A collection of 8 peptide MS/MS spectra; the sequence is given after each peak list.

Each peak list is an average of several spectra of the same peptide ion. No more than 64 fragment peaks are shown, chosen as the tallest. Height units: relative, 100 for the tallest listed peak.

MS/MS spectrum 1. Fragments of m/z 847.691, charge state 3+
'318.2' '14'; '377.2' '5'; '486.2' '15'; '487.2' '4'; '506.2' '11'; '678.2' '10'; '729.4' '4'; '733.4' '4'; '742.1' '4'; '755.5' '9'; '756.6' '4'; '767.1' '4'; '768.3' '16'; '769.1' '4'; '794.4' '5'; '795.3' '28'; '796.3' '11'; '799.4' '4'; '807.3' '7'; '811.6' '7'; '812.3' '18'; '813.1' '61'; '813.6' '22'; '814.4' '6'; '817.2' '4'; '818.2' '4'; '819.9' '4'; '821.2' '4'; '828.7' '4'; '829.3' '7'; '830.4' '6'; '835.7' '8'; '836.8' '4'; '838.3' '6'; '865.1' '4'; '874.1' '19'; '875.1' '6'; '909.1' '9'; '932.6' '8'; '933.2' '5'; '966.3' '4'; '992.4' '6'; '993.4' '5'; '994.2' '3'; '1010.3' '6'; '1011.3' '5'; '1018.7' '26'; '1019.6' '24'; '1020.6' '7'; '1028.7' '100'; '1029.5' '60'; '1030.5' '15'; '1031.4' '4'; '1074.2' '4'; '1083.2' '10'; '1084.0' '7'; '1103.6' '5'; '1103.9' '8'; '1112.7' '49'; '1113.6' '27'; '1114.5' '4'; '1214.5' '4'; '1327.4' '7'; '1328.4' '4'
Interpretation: Q(pyro)QHEGDC(cam)ATSTEGKPHPPDPAPDS, firm, 99%
PTMs: cyclisation to pyroglutamate on Q1 and carbamidomethylation on C7; Molecular formula: C104H153N31O42S; Bond coverage: 11 of 23; Protein match: Large ribosomal subunit protein uL10m (Mrpl10, P0C2C4)
Fragment ions:
y3: 318.2
b3: 377.2
y5: 486.2
y5+i: 487.2
b4: 506.2
b6: 678.2
y8: 795.3
y8+i: 796.3
b23³⁺: 813.1
b7-NH3: 821.2
b7: 838.3
b16²⁺: 874.1
y18²⁺: 932.6
b9-H2O: 992.4
b9: 1010.3
y20²⁺: 1018.7
b19²⁺: 1028.7
y10: 1029.5
y10+i: 1030.5
y21²⁺: 1083.2
b21-NH3²⁺ or b21-H2O²⁺: 1103.9
b21²⁺: 1112.7
y12: 1214.5
b12: 1327.4
b12+i: 1328.4

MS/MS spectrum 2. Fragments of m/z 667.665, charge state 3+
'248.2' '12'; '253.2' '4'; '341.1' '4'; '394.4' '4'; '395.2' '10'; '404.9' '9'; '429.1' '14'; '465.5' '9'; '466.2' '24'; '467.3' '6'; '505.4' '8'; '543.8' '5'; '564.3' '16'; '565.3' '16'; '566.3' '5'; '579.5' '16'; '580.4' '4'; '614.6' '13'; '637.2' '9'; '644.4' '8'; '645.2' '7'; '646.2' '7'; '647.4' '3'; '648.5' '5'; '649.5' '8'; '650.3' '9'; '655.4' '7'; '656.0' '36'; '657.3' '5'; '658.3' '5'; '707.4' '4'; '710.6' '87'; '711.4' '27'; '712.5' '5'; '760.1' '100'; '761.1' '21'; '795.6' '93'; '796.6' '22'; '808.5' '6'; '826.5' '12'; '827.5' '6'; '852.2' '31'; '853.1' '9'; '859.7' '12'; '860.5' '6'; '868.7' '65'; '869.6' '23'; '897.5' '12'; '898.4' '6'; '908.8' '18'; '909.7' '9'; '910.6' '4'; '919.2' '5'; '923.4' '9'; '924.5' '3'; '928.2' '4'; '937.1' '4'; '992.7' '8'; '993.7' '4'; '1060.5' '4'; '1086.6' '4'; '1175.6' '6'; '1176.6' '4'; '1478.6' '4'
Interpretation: QGLLAVFDAYDTSDKETK, firm, 99%
PTMs: none; Molecular formula: C88H137N21O32; Bond coverage: 14 of 17
Fragment ions:
y2: 248.2
y4²⁺: 253.2
b4-NH3: 395.2
y7²⁺: 404.9
b5-NH3: 466.2
b5-NH3+i: 467.3
y4: 505.4
y9²⁺: 543.8
b6-H2O: 564.3
b6-NH3: 565.3
b6-NH3+i: 566.3
y10²⁺: 579.5
y11²⁺: 637.2
y6: 707.4
y12²⁺: 710.6
y13²⁺: 760.1
y14²⁺: 795.6
y7: 808.5
b8-H2O: 826.5
y15²⁺: 852.2
b16-H2O²⁺: 868.7
b9-H2O: 897.5
b9-H2O+i: 898.4
y16²⁺: 908.8
y8: 923.4
y8+i: 924.5
y17²⁺: 937.1
b10-H2O: 1060.5
y9: 1086.6
b11-H2O: 1175.6
b14-H2O: 1478.6

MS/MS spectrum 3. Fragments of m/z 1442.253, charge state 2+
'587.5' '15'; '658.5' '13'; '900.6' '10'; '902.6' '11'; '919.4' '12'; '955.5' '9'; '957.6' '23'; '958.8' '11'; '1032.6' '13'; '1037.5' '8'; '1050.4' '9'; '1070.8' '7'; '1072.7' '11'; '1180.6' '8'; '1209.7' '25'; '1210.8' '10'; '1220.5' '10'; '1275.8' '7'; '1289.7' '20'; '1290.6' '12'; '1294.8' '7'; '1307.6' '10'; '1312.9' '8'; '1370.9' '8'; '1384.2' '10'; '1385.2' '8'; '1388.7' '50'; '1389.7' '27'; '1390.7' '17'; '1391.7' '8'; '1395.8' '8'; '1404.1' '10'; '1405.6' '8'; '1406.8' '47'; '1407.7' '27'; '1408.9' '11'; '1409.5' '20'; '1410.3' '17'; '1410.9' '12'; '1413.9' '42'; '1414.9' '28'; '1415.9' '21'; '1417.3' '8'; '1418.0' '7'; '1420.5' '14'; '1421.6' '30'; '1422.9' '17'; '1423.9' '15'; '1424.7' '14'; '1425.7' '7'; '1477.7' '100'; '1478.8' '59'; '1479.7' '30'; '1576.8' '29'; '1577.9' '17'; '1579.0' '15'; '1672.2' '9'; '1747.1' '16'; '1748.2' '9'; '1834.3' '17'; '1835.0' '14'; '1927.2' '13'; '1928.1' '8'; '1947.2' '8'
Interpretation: SVSGLYC(cam)GLISGLVPM(ox)YIGEIAPTTLR, good, 90%
PTMs: carbamidomethylation on C7 and oxidation on M16; Molecular formula: C129H211N31O39S2; Bond coverage: 9 of 26; Protein match: Solute carrier family 2, facilitated glucose transporter member 2 (Slc2a2, P12336)
Fragment ions:
y5: 587.5
y6: 658.5
y8: 900.6
b9-H2O: 919.4
y9: 957.6
b10-H2O: 1032.6
b10 or y20-H2O²⁺: 1050.4
y10: 1070.8
b13-H2O: 1289.7
b13-H2O+i: 1290.6
b13: 1307.6
b14-H2O: 1388.7
b14-H2O+i: 1389.7
b14: 1406.8
b14+i: 1407.7
y13: 1477.7
y13+i: 1478.8
y14: 1576.8
y14+i: 1577.9
y16: 1747.1
y16+i: 1748.2
b18: 1927.2
b18+i: 1928.1
y18: 1947.2

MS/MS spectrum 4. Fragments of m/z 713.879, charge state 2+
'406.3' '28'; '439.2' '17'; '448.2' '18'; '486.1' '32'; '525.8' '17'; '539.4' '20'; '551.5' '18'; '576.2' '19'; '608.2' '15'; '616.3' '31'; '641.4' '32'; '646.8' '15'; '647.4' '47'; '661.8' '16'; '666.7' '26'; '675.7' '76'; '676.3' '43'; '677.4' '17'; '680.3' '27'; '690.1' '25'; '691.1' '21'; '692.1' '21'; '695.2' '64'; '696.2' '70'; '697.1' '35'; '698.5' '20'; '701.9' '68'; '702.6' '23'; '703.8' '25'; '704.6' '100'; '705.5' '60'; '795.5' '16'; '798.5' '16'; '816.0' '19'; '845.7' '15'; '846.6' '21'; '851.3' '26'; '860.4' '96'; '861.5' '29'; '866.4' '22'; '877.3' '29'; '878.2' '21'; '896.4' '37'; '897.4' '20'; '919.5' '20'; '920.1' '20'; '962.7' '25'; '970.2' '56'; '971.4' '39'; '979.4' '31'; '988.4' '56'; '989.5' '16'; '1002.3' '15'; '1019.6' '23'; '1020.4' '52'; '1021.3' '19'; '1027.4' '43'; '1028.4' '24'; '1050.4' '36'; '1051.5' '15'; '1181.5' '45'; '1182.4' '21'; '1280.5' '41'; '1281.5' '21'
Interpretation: Q(pyro)TLIQHFQAMVK, firm, 99%
PTMs: cyclisation to pyroglutamate on Q1; Molecular formula: C65H103N17O17S; Bond coverage: 8 of 11; Protein match: Amyloid beta precursor like protein 2 (Aplp2, P15943)
Fragment ions:
b4: 439.2
y4: 448.2
b9²⁺: 525.8
y9²⁺: 551.5
y5: 576.2
parent-H2O²⁺: 704.6
b7: 851.3
y7: 860.4
y7+i: 861.5
b8: 979.4
y8: 988.4
y8+i: 989.5
b9: 1050.4
b9+i: 1051.5
b10: 1181.5
b10+i: 1182.4
b11: 1280.5
b11+i: 1281.5

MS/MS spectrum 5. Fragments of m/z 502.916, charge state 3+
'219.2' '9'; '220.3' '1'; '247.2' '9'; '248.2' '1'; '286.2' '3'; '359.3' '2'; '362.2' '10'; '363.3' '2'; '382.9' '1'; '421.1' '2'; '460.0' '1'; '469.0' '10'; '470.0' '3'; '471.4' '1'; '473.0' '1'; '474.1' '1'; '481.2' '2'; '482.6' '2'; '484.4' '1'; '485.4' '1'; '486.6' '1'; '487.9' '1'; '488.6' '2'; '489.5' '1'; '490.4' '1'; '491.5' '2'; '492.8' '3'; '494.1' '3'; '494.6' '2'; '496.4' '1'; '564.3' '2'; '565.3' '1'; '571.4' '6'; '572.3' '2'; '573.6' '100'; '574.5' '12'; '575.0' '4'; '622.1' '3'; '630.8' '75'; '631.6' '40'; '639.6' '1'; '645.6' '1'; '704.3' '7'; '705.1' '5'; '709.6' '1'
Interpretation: VFDPSRFSPDSPR, firm, 99%
PTMs: none; Molecular formula: C67H99N19O21; Bond coverage: 5 of 12
Fragment ions:
a2: 219.2
b2: 247.2
y5²⁺: 286.2
y3: 359.3
b3: 362.2
b3+i: 363.3
y11³⁺: 421.1
b8²⁺: 469.0
y5: 571.4
y5+i: 572.3
y10²⁺: 573.6
b10²⁺: 575.0
y11²⁺: 630.8
y12²⁺: 704.3

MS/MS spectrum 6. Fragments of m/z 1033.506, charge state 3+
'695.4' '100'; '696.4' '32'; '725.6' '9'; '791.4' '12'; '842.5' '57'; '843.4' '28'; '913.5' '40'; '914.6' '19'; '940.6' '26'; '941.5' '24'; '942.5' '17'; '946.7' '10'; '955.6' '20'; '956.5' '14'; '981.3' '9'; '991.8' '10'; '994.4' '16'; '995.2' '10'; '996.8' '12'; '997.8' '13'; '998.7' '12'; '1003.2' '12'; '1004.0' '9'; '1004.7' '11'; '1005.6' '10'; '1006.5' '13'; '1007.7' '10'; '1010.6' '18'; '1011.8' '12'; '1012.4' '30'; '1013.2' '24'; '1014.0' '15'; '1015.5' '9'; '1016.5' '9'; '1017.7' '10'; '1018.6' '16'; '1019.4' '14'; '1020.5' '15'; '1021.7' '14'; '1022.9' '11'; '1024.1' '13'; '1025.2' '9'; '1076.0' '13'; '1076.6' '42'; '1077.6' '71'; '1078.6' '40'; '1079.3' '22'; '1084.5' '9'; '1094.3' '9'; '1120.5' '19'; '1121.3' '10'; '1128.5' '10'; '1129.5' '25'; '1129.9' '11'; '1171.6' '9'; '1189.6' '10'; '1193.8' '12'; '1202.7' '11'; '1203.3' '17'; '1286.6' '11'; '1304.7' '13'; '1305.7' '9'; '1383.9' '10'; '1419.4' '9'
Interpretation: RGPYETSPGLLDYLTMDIYAFPAGHASR, firm, 99%
PTMs: none; Molecular formula: C140H208N36O42S; Bond coverage: 11 of 27; Protein match: Inactive phospholipid phosphatase 7 (Plpp7, Q5FVJ3)
Fragment ions:
y7: 695.4
y7+i: 696.4
b13²⁺: 725.6
b7: 791.4
y8: 842.5
y8+i: 843.4
y9: 913.5
y9+i: 914.6
b17²⁺ or y17-H2O²⁺: 955.6
b18²⁺: 1012.4
y10: 1076.6
y19²⁺: 1077.6
b11 or y11-H2O: 1171.6
y11: 1189.6
b21²⁺: 1202.7
y12: 1304.7
y12+i: 1305.7
b25²⁺: 1383.9
b26²⁺: 1419.4

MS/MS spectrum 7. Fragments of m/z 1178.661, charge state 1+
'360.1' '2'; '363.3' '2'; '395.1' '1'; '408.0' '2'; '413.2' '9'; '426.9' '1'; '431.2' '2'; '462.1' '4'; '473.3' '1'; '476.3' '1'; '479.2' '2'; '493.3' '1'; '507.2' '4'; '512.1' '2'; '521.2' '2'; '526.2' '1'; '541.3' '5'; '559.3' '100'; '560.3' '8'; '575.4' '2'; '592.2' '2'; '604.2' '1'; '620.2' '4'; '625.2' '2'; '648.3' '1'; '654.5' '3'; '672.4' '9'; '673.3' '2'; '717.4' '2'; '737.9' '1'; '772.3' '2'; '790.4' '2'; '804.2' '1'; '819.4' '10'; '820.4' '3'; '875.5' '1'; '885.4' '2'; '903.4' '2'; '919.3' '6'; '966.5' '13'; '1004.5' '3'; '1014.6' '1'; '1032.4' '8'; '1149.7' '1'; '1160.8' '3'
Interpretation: VIFFLPWEK, firm, 99%
PTMs: none; Molecular formula: C62H87N11O12; Bond coverage: 4 of 8; Protein match: Glycerol-3-phosphate dehydrogenase, mitochondrial (Gpd2, P35571)
Fragment ions:
y4: 559.3
y4+i: 560.3
y5: 672.4
y5+i: 673.3
y6: 819.4
y6+i: 820.4
b7-H2O: 885.4
y7: 966.5

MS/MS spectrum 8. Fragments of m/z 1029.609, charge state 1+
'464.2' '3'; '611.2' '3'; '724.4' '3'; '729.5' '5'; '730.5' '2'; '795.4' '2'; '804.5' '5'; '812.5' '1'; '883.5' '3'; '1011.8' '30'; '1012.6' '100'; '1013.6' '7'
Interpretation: QPGVVFIAAK, good, 90%
PTMs: none; Molecular formula: C49H80N12O12; Bond coverage: 1 of 9; Protein match: Cathepsin D (Ctsd, P24268)
Fragment ions:
y8: 804.5
parent-H2O: 1011.8
parent-NH3: 1012.6

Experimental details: The sample was sourced from Rattus norvegicus. Fragmentation was done with CID. Fragments were measured at unit resolution, so match them within 0.5 m/z.